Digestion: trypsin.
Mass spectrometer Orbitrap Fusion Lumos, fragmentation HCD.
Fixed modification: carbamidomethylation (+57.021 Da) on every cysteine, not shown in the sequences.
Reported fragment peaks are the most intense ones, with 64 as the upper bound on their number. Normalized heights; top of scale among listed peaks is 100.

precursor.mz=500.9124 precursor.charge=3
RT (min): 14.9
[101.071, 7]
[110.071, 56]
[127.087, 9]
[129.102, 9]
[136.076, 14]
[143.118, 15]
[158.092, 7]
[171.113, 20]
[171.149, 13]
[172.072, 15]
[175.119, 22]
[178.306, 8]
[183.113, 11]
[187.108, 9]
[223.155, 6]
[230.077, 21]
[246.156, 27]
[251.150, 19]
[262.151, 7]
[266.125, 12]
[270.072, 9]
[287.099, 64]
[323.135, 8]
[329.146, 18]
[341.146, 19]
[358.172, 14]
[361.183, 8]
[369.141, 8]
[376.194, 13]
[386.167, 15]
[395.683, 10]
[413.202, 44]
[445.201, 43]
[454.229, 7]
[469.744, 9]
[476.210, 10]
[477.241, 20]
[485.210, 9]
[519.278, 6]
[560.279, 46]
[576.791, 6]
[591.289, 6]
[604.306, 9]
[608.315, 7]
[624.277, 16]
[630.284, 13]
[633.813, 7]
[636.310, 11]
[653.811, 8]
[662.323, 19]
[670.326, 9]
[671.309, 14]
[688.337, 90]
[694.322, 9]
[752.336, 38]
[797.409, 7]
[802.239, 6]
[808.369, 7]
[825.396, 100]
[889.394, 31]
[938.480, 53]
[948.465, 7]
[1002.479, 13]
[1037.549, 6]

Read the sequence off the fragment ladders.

From precursor m/z 500.9124 and charge 3+, the neutral mass comes to 1499.715 Da.

y series, reading in from the C-terminus, initial value water plus a proton (19.018):
y1 175.119: +156.101 = R
y2 262.151: +87.032 = S
y3 376.194: +114.043 = N
y4 477.241: +101.047 = T
y5 624.277: +147.036 = M(+15.99)
y6 752.336: +128.059 = Q
y7 889.394: +137.058 = H
y8 1002.479: +113.085 = L/I
Taking the last y ion from MH+ leaves 498.24 = a gap (residues unknown)

These singly charged ions give only part of the sequence: {498.24}LHQM[+15.9949]TNSR. Mass does not tell L from I, so L stands for either.

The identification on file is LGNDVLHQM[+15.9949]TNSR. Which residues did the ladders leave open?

The gap of 498.24 is LGNDV, calculated 498.244.
Total: 1499.715 Da calculated, 1499.715 Da from the precursor.

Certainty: 0.99
Marked peaks:
y(7)-CH4SO 825.40
y(6)-CH4SO 688.34
GND internal 287.10
Imm-H 110.07
y(8)-CH4SO 938.48
y(5)-CH4SO 560.28
y(7)-CH4SO^2 413.20
y(7)^2 445.20
y(6) 752.34
y(7) 889.39
y(1) 175.12
y(4) 477.24
b(2) 171.11
y(12)-CH4SO^2 662.32
NDV internal 329.15
y(5) 624.28
GNDV internal 386.17
a(2) 143.12
y(8) 1002.48
y(3) 376.19
y(12)^2 694.32
y(1)-NH3 158.09
Imm-Q 101.07
y(2) 262.15
y(9)-CH4SO 1037.55